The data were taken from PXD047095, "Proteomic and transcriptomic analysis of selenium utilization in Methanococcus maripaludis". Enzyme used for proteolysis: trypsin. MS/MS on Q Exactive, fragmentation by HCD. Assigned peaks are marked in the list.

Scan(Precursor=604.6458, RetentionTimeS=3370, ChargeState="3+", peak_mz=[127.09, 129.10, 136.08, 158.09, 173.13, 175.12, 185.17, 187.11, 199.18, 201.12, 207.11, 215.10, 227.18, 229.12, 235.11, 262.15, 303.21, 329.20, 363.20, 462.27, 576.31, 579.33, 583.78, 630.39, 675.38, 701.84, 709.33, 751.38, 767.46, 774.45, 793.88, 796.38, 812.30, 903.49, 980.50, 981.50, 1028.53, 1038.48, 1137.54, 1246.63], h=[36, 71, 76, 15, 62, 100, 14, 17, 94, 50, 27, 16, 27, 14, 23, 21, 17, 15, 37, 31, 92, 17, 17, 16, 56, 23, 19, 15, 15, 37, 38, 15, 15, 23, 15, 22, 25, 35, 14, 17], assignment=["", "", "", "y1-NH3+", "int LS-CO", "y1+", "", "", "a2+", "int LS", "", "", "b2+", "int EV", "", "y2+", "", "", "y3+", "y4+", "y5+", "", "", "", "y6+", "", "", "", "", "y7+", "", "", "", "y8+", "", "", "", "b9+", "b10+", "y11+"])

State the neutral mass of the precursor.
1810.916 Da, where the mass equals 3 times (m/z − 1.00728).

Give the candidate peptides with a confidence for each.
LLSN(deam)HDEVEVVNVTSR
Confidence: 90%

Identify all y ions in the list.
y1, y2, y3, y4, y5, y6, y7, y8 and y11.

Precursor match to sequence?
With a calculated m/z of 604.6426, the error comes to +5.2 ppm.